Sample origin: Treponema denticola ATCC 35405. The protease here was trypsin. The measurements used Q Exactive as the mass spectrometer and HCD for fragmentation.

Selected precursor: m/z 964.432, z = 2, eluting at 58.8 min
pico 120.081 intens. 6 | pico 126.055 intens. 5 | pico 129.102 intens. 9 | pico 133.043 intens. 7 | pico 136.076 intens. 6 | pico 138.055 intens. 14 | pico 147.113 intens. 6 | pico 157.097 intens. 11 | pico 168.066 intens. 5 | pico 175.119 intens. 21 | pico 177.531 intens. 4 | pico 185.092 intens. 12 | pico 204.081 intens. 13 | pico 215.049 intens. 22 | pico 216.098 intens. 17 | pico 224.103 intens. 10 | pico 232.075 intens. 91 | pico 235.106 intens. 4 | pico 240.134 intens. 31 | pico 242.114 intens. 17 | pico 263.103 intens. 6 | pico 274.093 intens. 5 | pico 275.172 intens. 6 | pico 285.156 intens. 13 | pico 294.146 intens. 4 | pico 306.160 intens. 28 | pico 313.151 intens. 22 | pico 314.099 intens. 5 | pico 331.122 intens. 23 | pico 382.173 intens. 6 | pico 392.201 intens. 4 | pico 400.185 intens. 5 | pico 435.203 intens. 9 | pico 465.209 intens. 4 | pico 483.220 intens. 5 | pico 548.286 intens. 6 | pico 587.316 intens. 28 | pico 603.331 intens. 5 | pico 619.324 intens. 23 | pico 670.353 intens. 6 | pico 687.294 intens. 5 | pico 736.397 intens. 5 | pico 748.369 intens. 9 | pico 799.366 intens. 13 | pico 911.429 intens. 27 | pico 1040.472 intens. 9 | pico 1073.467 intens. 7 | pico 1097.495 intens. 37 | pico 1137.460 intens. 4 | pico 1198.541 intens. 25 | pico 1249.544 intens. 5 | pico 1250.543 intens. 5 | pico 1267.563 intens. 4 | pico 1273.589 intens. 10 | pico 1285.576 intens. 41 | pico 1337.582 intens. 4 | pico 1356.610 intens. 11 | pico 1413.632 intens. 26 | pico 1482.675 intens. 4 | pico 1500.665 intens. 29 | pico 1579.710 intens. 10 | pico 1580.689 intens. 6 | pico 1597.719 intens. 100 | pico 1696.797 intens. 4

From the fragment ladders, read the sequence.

Converting the precursor at m/z 964.432 (2+) to neutral mass gives 1926.849 Da.

The y series goes from the C-terminus, and its starting value is water plus a proton (19.018):
y1 175.119: +156.101 = R
y2 306.160: +131.041 = M
y3 435.203: +129.043 = E
y4 548.286: +113.083 = L/I
y5 619.324: +71.038 = A
y6 748.369: +129.045 = E
y7 911.429: +163.060 = Y
y8 1040.472: +129.043 = E
y9 1097.495: +57.023 = G
y10 1198.541: +101.046 = T
y11 1285.576: +87.035 = S
y12 1356.610: +71.034 = A
y13 1413.632: +57.022 = G
y14 1500.665: +87.033 = S
y15 1597.719: +97.054 = P
y16 1696.797: +99.078 = V
The last y ion falls 231.06 short of MH+, which corresponds to possibly A + C(+57.02)

So far the sequence reads <gap 231.06>VPSGASTGEYEALEMR, with masses in place of the unread parts. Mass does not tell L from I, so L stands for either.

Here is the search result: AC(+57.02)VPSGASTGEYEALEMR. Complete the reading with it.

The gap of 231.06 is AC(+57.02), calculated 231.068.
Whole peptide: calculated 1926.845 Da, measured 1926.849.

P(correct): 0.99
Peak annotations: 175.12 y1, 306.16 y2, 435.20 y3, 548.29 y4, 619.32 y5, 748.37 y6, 911.43 y7, 1040.47 y8, 1097.50 y9, 1198.54 y10, 1285.58 y11, 1356.61 y12, 1413.63 y13, 1500.67 y14, 1597.72 y15, 799.37 y15^2, 1696.80 y16, 232.08 b2, 1267.56 y11-18, 1579.71 y15-18, 1580.69 y15-17, 204.08 a2, 157.10 int(PS-28), 185.09 int(PS), 216.10 int(SGA), 224.10 int(PSG-18), 242.11 int(PSG), 313.15 int(PSGA), 400.19 int(PSGAS), 133.04 imm(C(cam)), 136.08 imm(Y)